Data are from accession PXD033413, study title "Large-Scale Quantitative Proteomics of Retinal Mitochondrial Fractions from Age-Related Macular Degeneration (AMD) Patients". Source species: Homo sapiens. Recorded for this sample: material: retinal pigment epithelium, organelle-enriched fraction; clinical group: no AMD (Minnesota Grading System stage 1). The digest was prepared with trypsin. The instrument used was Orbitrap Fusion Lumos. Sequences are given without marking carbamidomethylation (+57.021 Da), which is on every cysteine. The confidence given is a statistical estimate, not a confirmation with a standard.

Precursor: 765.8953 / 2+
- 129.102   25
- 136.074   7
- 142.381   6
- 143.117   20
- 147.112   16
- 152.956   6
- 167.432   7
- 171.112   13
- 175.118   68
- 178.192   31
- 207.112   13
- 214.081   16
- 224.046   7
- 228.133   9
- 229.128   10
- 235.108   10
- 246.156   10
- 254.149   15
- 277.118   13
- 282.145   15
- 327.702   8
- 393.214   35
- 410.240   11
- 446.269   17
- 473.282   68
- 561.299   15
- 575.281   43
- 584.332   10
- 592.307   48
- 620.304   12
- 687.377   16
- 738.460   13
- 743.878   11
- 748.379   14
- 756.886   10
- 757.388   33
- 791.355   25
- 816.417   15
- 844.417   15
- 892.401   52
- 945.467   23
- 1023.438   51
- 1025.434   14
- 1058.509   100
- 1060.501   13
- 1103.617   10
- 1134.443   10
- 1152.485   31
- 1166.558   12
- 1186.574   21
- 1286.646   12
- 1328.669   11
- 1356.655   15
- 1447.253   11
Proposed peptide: GLTGTREEVDQVAR
Posterior probability: 99%
Next best: nothing close
Molecular formula: C62H107N21O24
Calculated monoisotopic mass: 1529.7798 Da
Precursor mass error: -2.4 ppm
Intensity explained: 42%
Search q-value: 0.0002
From protein: Protein SCO1 homolog, mitochondrial (SCO1, O75880)
Residues: 226-239
Termini: one end was not made by the enzyme
Peak labels:
mz,ion
143.117,a2
171.112,b2
175.118,y1
228.133,internal QV
229.128,y2-NH3
246.156,y2
254.149,b3-H2O
473.282,y4
687.377,y6
756.886,precursor-H2O(2+)
757.388,precursor-NH3(2+)
816.417,y7
844.417,b8
945.467,y8
1058.509,b10
1186.574,b11
1328.669,a13
1356.655,b13